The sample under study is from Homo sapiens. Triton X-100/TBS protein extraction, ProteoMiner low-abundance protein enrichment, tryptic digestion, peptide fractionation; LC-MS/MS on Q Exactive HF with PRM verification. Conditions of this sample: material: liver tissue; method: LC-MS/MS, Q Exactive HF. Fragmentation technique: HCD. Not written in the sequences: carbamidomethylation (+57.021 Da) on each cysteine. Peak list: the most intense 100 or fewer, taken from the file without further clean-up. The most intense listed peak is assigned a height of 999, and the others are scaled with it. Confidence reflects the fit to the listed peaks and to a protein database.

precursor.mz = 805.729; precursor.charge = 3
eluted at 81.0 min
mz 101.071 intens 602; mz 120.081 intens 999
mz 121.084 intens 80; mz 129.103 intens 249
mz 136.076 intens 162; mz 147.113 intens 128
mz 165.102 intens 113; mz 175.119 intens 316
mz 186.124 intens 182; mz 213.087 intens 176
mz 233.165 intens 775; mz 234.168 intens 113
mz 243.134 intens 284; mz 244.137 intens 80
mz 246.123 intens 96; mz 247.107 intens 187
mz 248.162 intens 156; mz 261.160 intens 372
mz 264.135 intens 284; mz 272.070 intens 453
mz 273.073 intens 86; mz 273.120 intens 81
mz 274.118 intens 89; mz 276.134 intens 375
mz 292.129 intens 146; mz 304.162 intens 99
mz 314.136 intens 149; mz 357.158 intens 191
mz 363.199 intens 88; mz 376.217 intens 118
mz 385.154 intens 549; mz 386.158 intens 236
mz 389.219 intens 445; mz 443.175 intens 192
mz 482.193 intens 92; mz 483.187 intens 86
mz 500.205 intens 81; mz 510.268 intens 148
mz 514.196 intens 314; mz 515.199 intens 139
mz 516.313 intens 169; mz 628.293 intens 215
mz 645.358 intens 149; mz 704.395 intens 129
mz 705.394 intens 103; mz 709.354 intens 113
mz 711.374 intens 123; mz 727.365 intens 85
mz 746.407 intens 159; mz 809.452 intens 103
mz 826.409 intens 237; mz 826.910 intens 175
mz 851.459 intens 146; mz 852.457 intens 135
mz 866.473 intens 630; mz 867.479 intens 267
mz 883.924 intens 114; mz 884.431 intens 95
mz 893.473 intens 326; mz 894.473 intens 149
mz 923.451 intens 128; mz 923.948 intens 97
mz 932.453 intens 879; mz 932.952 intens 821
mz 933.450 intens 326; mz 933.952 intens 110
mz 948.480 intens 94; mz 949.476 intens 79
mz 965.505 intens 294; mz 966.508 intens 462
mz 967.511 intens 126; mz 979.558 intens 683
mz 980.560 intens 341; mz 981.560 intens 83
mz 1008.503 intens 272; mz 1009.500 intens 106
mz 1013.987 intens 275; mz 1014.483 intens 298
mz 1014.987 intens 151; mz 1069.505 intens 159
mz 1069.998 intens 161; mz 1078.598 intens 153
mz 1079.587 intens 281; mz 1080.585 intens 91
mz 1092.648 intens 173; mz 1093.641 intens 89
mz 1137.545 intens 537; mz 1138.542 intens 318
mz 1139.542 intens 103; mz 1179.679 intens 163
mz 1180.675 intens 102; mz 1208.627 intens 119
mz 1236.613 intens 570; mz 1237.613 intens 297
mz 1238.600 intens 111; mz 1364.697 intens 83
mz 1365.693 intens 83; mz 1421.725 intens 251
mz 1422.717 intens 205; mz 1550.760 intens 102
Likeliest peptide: LFQYPDTEGKVEDFTELVER (prob. 99%)
Mods: none
Share of listed intensity explained: 61%
Bond coverage: 17 of 19
Source protein: Glycine dehydrogenase (decarboxylating), mitochondrial (GLDC, P23378)
Location: 263-282
Organism: Homo sapiens
Precursor neutral mass: 2414.165 Da
Marked peaks:
m/z 120.081: imm. F
m/z 932.453: y16^2
m/z 932.952: y16^2+i
m/z 233.165: a2
m/z 101.071: imm. Q
m/z 1236.613: y10
m/z 1137.545: y9
m/z 389.219: b3
m/z 276.134: internal FQ
m/z 261.160: b2
m/z 893.473: y7
m/z 933.450: y16^2+2i
m/z 1138.542: y9+i
m/z 175.119: y1
m/z 1014.483: y17^2+i
m/z 1237.613: y10+i
m/z 243.134: internal EL
m/z 264.135: internal QY-CO
m/z 1013.987: y17^2
m/z 1008.503: y8
m/z 1421.725: y12
m/z 826.409: y14^2
m/z 628.293: internal PDTEGK
m/z 1422.717: y12+i
m/z 443.175: internal PDTE
m/z 186.124: internal GK
m/z 213.087: internal PD
m/z 826.910: y14^2+i
m/z 516.313: y4
m/z 136.076: imm. Y
m/z 1069.998: y18-NH3^2+i
m/z 746.407: y6
m/z 1069.505: y18-NH3^2
m/z 1014.987: y17^2+2i
m/z 314.136: internal PDT
m/z 645.358: y5
m/z 894.473: y7+i
m/z 292.129: internal QY
m/z 923.451: y16-H2O^2
m/z 711.374: y12^2
m/z 883.924: y15^2
m/z 234.168: a2+i
m/z 933.952: y16^2+3i
m/z 1009.500: y8+i
m/z 1139.542: y9+2i
m/z 1550.760: y13
m/z 304.162: y2
m/z 923.948: y16-H2O^2+i
m/z 884.431: y15^2+i
m/z 1365.693: y11+i
m/z 1364.697: y11
m/z 121.084: imm. F+i
m/z 244.137: internal EL+i